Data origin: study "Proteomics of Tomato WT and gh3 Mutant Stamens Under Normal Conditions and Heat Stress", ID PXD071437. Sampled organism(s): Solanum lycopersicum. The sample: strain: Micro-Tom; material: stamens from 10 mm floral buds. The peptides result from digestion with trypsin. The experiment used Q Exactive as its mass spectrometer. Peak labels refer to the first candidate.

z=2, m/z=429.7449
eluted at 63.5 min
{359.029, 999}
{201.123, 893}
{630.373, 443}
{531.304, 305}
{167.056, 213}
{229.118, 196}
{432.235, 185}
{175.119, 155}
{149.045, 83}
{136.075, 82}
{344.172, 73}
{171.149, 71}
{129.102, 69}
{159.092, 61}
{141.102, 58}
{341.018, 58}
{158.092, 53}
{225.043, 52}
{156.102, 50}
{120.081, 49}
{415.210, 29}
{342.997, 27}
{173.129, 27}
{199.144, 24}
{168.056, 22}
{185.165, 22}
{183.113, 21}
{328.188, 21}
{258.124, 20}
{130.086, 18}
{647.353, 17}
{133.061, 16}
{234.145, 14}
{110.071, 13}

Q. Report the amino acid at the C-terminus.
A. That is arginine (R).

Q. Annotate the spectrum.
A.
175.119: y1
432.235: y3
531.304: y4
630.373: y5
229.118: b2
328.188: b3
158.092: y1-NH3
344.172: y2-NH3
415.210: y3-NH3
201.123: a2
171.149: internal VV-CO
199.144: internal VV
258.124: internal AW
159.092: W immonium

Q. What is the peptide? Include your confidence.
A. DIVVAWR
How sure: probable, 95%

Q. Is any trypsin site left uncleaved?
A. None.

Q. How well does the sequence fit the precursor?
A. Error -0.8 ppm vs. calculated m/z 429.7452.

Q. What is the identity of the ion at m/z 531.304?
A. The ion at m/z 531.304 is y4, corresponding to the last 4 residues (VAWR), charge 1+.

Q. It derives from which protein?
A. Phospholipase A1 (A0A3Q7F3B5), residues 905 to 911; number of other genes with the same peptide: 2.